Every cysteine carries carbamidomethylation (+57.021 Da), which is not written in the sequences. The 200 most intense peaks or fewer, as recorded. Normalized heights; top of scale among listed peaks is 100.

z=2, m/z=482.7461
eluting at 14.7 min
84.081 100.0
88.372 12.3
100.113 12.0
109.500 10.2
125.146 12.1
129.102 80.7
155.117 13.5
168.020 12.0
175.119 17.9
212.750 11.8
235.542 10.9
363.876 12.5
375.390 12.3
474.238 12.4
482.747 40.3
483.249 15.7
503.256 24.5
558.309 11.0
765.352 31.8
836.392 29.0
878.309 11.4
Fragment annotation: {"84.081": "imm K-NH3", "175.119": "y1", "474.238": "prec-NH3++", "482.747": "prec++", "483.249": "prec++ isotope", "503.256": "y4", "765.352": "y6", "836.392": "y7"}
Possible identities:
1. KAFDQAER (prob. 99%)
Calculated monoisotopic mass: 963.4774 Da; Error: +0.3 ppm; Intensity explained: 55%; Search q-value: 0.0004; Organism: Bacillus atrophaeus; Precursor neutral mass: 963.478 Da

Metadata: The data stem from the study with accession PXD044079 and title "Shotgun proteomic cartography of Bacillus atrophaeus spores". Biological source: Bacillus atrophaeus ATCC 9372. Sample details: strain: ATCC 9372; material: spores; extract: SDS-PAGE single band, trypsin digest. Cleavage enzyme: trypsin. Recorded on Q Exactive HF.